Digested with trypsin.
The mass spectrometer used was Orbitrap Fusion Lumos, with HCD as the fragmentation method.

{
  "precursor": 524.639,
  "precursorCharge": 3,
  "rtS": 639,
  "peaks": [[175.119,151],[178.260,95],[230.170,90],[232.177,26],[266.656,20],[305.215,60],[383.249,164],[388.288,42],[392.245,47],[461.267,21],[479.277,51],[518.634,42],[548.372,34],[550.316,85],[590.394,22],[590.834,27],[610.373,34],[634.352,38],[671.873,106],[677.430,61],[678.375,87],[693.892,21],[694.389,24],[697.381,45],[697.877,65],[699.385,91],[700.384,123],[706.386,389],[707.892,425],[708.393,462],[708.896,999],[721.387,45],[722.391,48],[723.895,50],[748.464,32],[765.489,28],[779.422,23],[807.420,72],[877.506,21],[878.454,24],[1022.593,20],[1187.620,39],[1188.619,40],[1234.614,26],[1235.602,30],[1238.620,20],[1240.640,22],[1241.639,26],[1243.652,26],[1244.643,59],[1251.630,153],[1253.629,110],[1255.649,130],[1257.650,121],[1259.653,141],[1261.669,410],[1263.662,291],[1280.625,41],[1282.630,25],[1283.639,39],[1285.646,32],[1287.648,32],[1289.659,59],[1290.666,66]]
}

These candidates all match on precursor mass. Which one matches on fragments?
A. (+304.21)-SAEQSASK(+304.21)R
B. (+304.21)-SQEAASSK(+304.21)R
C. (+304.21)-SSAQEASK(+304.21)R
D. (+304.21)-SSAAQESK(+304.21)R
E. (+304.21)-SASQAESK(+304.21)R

C fits best.

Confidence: 0.99
Ion assignments: y1 (175.12); y4 (765.49); y4^2+ (383.25); y6 (1022.59); y8^2+ (590.83); b1 (392.25); b2 (479.28); b3 (550.32); b4 (678.38); b5 (807.42); b6 (878.45); y2-NH3 (590.39); y3-NH3 (677.43); y4-NH3 (748.46); y5-NH3 (877.51); b2-H2O (461.27); a5 (779.42); precursor-H2O^3+ (518.63); tag ion (305.22)